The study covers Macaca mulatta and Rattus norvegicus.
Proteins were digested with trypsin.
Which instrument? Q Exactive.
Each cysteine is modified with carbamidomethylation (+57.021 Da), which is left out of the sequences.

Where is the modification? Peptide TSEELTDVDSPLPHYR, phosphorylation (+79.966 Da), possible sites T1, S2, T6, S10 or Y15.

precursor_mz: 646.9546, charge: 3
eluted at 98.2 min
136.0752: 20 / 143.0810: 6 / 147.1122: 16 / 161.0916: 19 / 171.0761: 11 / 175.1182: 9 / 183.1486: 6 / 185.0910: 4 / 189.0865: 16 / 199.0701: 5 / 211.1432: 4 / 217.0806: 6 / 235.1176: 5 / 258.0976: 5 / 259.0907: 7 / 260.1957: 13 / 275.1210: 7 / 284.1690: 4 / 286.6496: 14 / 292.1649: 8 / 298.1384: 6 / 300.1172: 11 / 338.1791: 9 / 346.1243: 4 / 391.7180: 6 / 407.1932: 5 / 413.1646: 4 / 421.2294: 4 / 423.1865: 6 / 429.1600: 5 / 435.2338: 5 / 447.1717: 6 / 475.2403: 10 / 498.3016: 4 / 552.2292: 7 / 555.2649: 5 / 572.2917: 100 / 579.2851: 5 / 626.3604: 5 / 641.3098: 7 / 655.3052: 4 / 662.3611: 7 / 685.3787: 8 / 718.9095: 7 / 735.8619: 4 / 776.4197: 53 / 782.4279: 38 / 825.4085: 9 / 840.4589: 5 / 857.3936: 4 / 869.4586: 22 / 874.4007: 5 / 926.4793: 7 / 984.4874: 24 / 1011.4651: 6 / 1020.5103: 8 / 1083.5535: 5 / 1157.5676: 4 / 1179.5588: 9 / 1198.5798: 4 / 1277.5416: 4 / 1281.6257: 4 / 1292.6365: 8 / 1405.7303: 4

Take b2 at 189.0865 and b4 at 447.1717: this evidence fits T6 and not S2. Judged by y7 at 869.4586, y8 at 984.4874 and y9 at 1083.5535, the fit is to T6 and not to S10. Agreement with b2 at 189.0865 and b4 at 447.1717 is found for T6 but not for T1. The modification is on T6: TSEELT(+79.97)DVDSPLPHYR.

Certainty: 99%
Peak identities: 136.0752 Imm-Y, 161.0916 a2, 171.0761 b2-18, 175.1182 y1, 183.1486 int PL-28, 185.0910 int SP, 189.0865 b2, 199.0701 int SE-18, 211.1432 int PL, 217.0806 int SE, 235.1176 int PH, 259.0907 int EE, 286.6496 y4^2+, 300.1172 b3-18, 338.1791 y2, 346.1243 int SEE, 391.7180 y6^2+, 429.1600 b4-18, 435.2338 y7^2+, 447.1717 b4, 475.2403 y3, 555.2649 y4-17, 572.2917 y4, 641.3098 y11-98^2+, 685.3787 y5, 782.4279 y6, 857.3936 b8-98, 869.4586 y7, 984.4874 y8, 1083.5535 y9, 1198.5798 y10, 1281.6257 y11-98